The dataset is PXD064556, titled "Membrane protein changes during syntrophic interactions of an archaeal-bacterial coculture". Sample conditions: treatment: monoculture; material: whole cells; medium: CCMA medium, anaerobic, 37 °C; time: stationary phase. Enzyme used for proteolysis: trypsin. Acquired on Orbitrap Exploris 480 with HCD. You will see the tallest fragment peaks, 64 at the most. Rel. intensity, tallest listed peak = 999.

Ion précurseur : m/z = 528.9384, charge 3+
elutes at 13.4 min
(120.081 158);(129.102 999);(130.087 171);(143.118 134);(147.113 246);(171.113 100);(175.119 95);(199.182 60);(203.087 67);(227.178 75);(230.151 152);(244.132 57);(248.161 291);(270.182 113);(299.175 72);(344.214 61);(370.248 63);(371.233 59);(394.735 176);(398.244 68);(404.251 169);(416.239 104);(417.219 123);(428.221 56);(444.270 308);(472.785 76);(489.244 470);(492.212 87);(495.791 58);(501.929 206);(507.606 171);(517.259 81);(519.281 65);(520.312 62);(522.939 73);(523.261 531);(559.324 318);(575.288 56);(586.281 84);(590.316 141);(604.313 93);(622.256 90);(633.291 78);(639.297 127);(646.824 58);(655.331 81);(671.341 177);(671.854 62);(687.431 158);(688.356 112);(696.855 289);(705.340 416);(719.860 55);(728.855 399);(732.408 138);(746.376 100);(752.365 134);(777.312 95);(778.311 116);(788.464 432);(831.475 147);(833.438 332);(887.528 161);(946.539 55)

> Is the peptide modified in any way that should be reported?
Yes, list oxidation on M4.

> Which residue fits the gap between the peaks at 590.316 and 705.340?
The gap equals 115.024 and corresponds to aspartate (D), which has a residue mass of 115.027.

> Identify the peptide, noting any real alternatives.
KDTM(+15.99)FIKDADGVTK (99%)

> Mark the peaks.
imm F = 120.081, y(1)-H2O = 129.102, y(1)-NH3 = 130.087, y(1) = 147.113, y(2)-H2O = 230.151, b(2) = 244.132, y(2) = 248.161, y(4) = 404.251, y(8) 2+ = 417.219, b(8)-H2O 2+ = 489.244, b(4) = 492.212, parent-CH4SO 3+ = 507.606, y(5) = 519.281, parent-H2O 3+ = 522.939, parent-NH3 3+ = 523.261, b(5)-CH4SO = 575.288, y(6) = 590.316, b(5)-NH3 = 622.256, y(12) 2+ = 671.341, y(13)-CH4SO 2+ = 696.855, y(7) = 705.340, y(13) 2+ = 728.855, b(6) = 752.365, y(8) = 833.438
Further peaks fit a co-eluting peptide: GIVTKGDIVR (2+, m/z 529.32): b(2) = 171.113, y(1) = 175.119, b(3) = 270.182, y(5) = 559.324, y(7) = 788.464, y(8) = 887.528